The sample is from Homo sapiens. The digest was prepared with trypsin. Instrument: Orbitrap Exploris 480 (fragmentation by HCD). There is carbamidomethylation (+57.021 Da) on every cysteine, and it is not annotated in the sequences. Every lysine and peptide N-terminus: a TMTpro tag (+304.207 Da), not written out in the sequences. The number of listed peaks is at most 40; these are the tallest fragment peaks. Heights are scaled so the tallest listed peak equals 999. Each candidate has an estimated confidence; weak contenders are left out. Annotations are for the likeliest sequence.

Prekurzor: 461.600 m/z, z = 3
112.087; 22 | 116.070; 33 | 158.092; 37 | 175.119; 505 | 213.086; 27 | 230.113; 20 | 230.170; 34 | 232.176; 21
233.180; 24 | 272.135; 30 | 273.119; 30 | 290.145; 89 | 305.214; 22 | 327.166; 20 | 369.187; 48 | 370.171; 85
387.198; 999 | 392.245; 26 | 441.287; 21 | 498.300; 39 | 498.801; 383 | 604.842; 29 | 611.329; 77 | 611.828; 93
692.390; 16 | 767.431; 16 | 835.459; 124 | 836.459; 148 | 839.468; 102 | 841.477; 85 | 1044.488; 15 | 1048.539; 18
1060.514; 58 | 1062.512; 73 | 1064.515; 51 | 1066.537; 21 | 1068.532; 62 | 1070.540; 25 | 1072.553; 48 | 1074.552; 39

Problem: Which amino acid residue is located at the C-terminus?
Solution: Arginine, R.

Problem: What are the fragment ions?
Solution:
y1	175.12
y2	290.15
y3	387.20
b1	392.25
b3++	441.29
b4++	498.80
b6++	604.84
y1-NH3	158.09
y2-H2O	272.14
y2-NH3	273.12
y3-H2O	369.19
y3-NH3	370.17
internal DP	213.09
immonium R-NH3	112.09
intact tag	305.21

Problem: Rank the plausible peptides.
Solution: SGKDPDR
Confidence: 0.95

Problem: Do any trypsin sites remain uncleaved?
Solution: The missed-cleavage count is 1, with no cut after K3.

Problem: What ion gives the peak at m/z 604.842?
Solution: m/z 604.842 is due to b6++, that is, the first 6 residues (SGKDPD), charge 2+.

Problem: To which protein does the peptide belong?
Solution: Serum amyloid A-4 protein (SAA4, P35542), residues 114 to 120.